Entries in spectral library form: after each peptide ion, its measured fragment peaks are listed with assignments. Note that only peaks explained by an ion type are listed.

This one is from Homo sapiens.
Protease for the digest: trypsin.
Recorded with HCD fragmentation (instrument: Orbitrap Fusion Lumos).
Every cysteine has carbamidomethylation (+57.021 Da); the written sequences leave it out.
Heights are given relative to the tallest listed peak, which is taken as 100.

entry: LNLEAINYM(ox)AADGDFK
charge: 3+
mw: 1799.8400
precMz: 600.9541
MZ: [147.112,157.133,185.128,200.139,211.107,215.139,228.134,243.133,250.117,278.113,294.181,299.171,314.171,341.218,357.175,425.147,428.213,466.228,524.271,541.297,581.255,652.293,654.380,723.330,751.395,768.423,870.367,914.462,931.487,1033.428,1083.469,1147.469]
abundance: [11.4,11.5,9.3,14.6,12.8,5.9,56.8,15.3,7.1,7.1,30.9,8.3,15.4,18.6,9.5,9.1,12.2,16.2,10.7,23.1,25.6,52.0,15.9,100.0,6.2,16.0,29.4,7.1,11.3,19.5,7.2,18.3]
annotation: ["y1","AI-CO internal","AI internal","a2","b2-NH3","LE-CO internal","b2","LE internal","NY-CO internal","NY internal","y2","AIN internal","LEA internal","b3","NLE internal","NYM(ox) internal","NLEA internal","y4","b5-NH3","b5","y5","y6","b6","y7","b7-NH3","b7","y8","b8-NH3","b8","y9","y10-CH4SO","y10"]
Confidence: almost certain